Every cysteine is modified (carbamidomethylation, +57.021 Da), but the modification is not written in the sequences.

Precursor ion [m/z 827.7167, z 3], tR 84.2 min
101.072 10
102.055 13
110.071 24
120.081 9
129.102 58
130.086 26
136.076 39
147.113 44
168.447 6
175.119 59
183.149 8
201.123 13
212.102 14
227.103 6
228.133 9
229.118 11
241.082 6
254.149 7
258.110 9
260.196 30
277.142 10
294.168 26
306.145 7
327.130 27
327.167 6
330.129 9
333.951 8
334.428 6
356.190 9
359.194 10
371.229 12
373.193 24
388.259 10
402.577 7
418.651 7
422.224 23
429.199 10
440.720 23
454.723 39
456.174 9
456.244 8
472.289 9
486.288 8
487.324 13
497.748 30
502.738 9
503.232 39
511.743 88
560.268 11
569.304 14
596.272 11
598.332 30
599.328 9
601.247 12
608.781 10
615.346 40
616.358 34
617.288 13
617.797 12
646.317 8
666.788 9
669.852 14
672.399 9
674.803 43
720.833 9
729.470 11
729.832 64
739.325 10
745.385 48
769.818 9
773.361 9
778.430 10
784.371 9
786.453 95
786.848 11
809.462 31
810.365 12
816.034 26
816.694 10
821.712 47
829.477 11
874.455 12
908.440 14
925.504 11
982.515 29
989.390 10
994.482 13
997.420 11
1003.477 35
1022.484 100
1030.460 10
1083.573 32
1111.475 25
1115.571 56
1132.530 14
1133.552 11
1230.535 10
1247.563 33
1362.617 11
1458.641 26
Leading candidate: HRQPPEYNPNDEEEEEVQLK via the M+1 peak
Confidence: probable
Modified residues: none | Formula: C105H158N30O40 | Matched intensity: 60% | Backbone bonds with an ion: 15 of 19 | Protein: Histone-lysine N-methyltransferase 2A (KMT2A, Q03164) | Organism: Homo sapiens | Observed mass: 2480.128 Da (M+1 peak) | Order not shown by the fragments: H1-R2, P4-E6
Marked peaks: 147.113: y1 | 260.196: y2 | 388.259: y3 | 487.324: y4 | 616.358: y5 | 874.455: y7 | 1003.477: y8 | 1132.530: y9 | 1247.563: y10 | 1458.641: y12 | 729.832: y12(2+) | 786.848: y13(2+) | 294.168: b2 | 422.224: b3 | 745.385: b6 | 373.193: b6(2+) | 908.440: b7 | 454.723: b7(2+) | 1022.484: b8 | 511.743: b8(2+) | 560.268: b9(2+) | 617.288: b10(2+) | 674.803: b11(2+) | 739.325: b12(2+) | 997.420: b16(2+) | 129.102: y1-H2O | 130.086: y1-NH3 | 371.229: y3-NH3 | 1230.535: y10-NH3 | 720.833: y12-H2O(2+) | 277.142: b2-NH3 | 598.332: b5-H2O | 502.738: b8-H2O(2+) | 503.232: b8-NH3(2+) | 608.781: b10-NH3(2+) | 994.482: a8 | 821.712: p-NH3(3+) | 201.123: int(EV-CO) | 212.102: int(NP) | 227.103: int(PE) | 228.133: int(VQ) | 229.118: int(EV) | 327.130: int(PND) | 456.174: int(PNDE) | 101.072: Imm-Q | 102.055: Imm-E | 110.071: Imm-H | 136.076: Imm-Y

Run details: The sample was taken from Homo sapiens. Sample details: material: cell line; strain: A2780. Peptides were produced with trypsin as the protease. Tandem mass spectra were obtained by HCD.